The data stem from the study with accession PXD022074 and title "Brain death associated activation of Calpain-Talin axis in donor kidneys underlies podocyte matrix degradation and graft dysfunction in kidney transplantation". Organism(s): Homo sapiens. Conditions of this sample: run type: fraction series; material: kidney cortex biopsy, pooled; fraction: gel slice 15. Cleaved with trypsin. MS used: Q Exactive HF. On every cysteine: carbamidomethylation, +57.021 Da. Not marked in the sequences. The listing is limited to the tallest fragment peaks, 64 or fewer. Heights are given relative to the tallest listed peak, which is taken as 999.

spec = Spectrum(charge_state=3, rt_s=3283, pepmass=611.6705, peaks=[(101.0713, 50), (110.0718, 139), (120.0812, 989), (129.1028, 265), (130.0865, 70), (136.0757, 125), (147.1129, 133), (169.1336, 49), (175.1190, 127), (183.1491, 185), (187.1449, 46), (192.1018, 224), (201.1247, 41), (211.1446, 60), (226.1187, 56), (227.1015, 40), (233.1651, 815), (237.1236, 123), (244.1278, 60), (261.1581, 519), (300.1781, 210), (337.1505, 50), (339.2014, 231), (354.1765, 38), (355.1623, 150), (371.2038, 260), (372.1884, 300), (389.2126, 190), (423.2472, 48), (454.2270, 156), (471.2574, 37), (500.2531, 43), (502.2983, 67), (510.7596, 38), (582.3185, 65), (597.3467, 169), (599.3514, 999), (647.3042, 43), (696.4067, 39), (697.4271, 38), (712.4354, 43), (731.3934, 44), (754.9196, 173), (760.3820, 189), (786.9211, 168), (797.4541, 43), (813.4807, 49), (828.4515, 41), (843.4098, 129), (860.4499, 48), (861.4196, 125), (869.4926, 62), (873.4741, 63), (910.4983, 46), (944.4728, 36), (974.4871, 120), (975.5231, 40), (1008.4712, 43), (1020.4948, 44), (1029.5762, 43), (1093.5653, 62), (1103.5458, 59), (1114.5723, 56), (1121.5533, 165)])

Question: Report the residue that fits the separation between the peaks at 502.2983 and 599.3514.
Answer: The residue mass of proline (P) is 97.0528, which matches the gap of 97.0531.

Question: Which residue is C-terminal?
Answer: It is lysine (K).

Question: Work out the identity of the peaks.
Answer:
599.35  y5+
120.08  immonium F
233.17  a2+
261.16  b2+
372.19  y3-NH3+
129.10  y1-H2O+
371.20  y3-H2O+
339.20  internal-PIQ
300.18  y5++
389.21  y3+
183.15  internal-LP-CO
786.92  b13++
1121.55  b9+
147.11  y1+
130.09  y1-NH3+
502.30  y4+
582.32  y5-NH3+
873.47  b7+
1093.57  a9+
211.14  internal-LP
244.13  y2-NH3+
1103.55  b9-H2O+
101.07  immonium Q
813.48  y7+
860.45  y14++
712.44  y6+
828.45  y14-CH4SO++
510.76  b8++
471.26  b4-H2O+

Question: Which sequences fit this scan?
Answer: LFLDRDLM(+15.99)TLPIQNK
Est. probability: 0.99

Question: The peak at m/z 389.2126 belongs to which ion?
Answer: m/z 389.2126 is identified as y3+, representing the last 3 residues (QNK), charge 1+.

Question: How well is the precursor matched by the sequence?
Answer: The calculated m/z comes out at 611.6695, for an error of +1.7 ppm.